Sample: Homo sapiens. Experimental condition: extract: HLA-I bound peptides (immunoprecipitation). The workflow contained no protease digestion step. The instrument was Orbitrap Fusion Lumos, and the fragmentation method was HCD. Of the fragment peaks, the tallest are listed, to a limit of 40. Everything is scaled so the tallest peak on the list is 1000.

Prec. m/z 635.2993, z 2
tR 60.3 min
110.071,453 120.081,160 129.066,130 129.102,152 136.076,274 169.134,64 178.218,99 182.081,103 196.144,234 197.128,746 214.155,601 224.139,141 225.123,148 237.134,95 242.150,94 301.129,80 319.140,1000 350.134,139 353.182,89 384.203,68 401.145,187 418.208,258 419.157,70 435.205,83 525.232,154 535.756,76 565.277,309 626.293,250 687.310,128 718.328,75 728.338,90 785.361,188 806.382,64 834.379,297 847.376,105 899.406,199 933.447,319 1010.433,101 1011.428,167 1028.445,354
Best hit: QIENGYFVHY
Confidence: confident
Modified residues: none
Elemental formula: C60H80N14O17
Monoisotopic mass: 1268.5826 Da
Share of listed intensity explained: 74%
Bonds covered: 8 of 9
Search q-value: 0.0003
Identified fragments: 110.071: Imm-H | 120.081: Imm-F | 136.076: Imm-Y | 182.081: y1+ | 214.155: a2+ | 224.139: b2-H2O+ | 225.123: b2-NH3+ | 237.134: internal-VH | 242.150: b2+ | 301.129: y2-H2O+ | 319.140: y2+ | 353.182: b3-H2O+ | 384.203: internal-FVH | 418.208: y3+ | 525.232: b5-NH3+ | 535.756: b9-H2O++ | 565.277: y4+ | 626.293: precursor-H2O++ | 687.310: b6-H2O+ | 728.338: y5+ | 785.361: y6+ | 834.379: b7-H2O+ | 899.406: y7+ | 933.447: b8-H2O+ | 1010.433: y8-H2O+ | 1011.428: y8-NH3+ | 1028.445: y8+